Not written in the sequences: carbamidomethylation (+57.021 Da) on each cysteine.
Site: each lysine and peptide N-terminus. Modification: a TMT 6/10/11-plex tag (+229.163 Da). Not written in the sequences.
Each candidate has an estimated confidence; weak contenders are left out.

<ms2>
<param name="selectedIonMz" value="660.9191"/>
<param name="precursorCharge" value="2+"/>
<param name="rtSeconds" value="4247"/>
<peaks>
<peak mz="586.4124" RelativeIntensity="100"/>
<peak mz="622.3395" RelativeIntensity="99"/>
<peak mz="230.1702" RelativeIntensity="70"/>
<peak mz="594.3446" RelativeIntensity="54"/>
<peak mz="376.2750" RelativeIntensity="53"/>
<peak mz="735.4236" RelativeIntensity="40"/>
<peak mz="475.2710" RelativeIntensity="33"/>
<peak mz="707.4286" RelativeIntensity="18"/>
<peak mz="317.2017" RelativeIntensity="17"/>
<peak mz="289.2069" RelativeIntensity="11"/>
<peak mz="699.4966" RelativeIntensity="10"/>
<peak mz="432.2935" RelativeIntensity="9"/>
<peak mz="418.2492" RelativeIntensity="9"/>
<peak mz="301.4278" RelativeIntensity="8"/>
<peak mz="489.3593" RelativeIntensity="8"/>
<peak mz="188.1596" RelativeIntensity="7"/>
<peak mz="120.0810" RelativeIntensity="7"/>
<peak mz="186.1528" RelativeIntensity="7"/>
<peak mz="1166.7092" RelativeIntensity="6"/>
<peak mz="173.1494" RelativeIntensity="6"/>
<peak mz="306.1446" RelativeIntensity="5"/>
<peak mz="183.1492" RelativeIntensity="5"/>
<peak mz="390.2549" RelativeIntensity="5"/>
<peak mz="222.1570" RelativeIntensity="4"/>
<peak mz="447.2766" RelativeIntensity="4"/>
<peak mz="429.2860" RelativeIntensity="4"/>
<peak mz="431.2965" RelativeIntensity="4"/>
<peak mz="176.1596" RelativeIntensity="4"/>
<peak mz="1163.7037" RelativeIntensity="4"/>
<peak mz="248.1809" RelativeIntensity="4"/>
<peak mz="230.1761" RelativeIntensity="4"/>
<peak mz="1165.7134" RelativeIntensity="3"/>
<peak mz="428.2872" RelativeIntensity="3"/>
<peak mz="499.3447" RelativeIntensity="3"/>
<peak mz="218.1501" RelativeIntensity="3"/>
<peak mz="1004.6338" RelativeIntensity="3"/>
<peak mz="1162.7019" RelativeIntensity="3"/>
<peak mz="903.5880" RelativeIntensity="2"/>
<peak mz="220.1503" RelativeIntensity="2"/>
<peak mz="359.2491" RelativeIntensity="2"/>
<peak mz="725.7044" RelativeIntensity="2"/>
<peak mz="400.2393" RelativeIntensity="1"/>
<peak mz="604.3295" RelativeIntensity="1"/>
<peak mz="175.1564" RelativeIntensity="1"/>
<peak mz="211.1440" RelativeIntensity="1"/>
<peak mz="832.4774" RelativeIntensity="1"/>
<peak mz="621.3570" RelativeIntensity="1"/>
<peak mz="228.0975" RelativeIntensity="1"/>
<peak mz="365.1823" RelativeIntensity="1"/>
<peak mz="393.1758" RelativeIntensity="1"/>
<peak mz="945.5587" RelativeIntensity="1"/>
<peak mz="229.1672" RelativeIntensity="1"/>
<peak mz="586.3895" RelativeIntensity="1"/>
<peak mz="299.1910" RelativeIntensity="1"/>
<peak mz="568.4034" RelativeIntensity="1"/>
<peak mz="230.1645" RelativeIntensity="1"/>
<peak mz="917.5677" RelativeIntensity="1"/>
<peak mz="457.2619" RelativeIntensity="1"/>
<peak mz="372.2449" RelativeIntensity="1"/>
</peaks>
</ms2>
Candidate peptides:
- STGFIPIK (confident)
PTMs: only the fixed ones | Precursor error: +1.3 ppm | Matched intensity: 85% | Bond coverage: 7 of 7
Fragment matches: 120.0810 [F immonium]; 183.1492 [internal IP-CO]; 211.1440 [internal IP]; 230.1702 [tag ion]; 289.2069 [a1]; 306.1446 [internal TGF]; 317.2017 [b1]; 359.2491 [y1-NH3]; 376.2750 [y1]; 390.2549 [a2]; 400.2393 [b2-H2O]; 418.2492 [b2]; 447.2766 [a3]; 457.2619 [b3-H2O]; 475.2710 [b3]; 489.3593 [y2]; 568.4034 [y3-H2O]; 586.4124 [y3]; 594.3446 [a4]; 604.3295 [b4-H2O]; 622.3395 [b4]; 699.4966 [y4]; 707.4286 [a5]; 735.4236 [b5]; 832.4774 [b6]; 903.5880 [y6]; 917.5677 [a7]; 945.5587 [b7]; 1004.6338 [y7]

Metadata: The sample was obtained from Mus musculus. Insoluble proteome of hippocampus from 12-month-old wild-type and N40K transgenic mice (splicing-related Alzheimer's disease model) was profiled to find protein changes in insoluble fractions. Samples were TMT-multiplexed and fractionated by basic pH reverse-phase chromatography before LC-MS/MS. Sample conditions: run type: fraction series; material: hippocampus; time: 12 months of age; extract: RIPA-insoluble fraction (8 M urea, 2% SDS); tmt mix: wild type and N40K transgenic; fraction: 28. Enzymatic digestion was performed using trypsin. Instrument = Q Exactive HF; fragmentation = HCD.